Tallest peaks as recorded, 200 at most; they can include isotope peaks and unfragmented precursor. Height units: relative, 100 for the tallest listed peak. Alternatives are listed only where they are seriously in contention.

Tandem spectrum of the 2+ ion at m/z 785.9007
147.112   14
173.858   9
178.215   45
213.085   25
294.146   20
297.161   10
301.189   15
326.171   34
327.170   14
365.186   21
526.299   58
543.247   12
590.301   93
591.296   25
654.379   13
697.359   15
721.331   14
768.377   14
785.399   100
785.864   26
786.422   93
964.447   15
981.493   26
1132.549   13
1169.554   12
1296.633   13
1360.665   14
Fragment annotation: 147.112 = y1 +K, 294.146 = y2 +M[+15.9949], 365.186 = y3 +A, 590.301 = y5 +PQ, 1132.549 = y10, 1360.665 = y12 +DL, 326.171 = b3 +LPD, 768.377 = b7, 981.493 = b9 +NV, 301.189 = y3-CH4SO, 526.299 = y5-CH4SO, 213.085 = internal PD
Best match: LPDLNTNNVPQAM[+15.9949]K (firm, 99%)
Monoisotopic mass: 1569.7821 Da; Matched intensity: 45%; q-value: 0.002; Protein: Large ribosomal subunit protein uL11c (rpl11, M9PS16); Residues: 113-126; Order not shown by the fragments: L1-P2, N5-N7, N8-V9, P10-Q11

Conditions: The sample was obtained from Pyropia haitanensis. Recorded for this sample: material: thalli; treatment: desiccation to 5% relative water content. Proteins were subjected to digestion with trypsin. Run on Orbitrap Fusion Lumos, fragmented with HCD.